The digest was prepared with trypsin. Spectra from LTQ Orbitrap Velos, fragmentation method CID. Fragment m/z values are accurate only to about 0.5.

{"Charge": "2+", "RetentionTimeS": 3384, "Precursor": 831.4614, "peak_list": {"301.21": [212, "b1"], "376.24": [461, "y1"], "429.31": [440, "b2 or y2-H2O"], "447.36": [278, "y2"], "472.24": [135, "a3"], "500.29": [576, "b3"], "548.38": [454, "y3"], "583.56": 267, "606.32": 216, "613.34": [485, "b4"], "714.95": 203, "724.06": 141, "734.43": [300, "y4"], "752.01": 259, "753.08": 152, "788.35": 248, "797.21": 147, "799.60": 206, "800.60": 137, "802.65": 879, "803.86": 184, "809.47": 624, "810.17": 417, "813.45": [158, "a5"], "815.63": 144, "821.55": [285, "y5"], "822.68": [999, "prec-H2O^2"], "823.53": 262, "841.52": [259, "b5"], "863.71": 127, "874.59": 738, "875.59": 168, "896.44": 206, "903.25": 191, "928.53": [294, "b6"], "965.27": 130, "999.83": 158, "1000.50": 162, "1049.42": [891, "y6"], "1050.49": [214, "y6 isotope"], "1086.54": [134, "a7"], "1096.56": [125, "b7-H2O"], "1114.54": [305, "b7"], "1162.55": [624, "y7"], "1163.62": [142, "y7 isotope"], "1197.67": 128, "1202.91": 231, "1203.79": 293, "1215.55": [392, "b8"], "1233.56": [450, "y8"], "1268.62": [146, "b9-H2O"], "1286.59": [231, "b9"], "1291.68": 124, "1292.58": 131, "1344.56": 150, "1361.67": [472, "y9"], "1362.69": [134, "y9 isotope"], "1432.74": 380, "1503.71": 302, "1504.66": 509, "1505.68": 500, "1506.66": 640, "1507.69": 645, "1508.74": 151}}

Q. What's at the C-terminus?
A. Lysine, written K.

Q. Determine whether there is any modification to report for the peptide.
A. Yes, record a TMT 6/10/11-plex tag on the N-terminus, N-ethylmaleimide on C5 and a TMT 6/10/11-plex tag on K10.

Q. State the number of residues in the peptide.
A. 10 residues long.

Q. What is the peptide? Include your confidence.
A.
1) (+229.16)-AQALC(+125.05)SWTAK(+229.16), near certain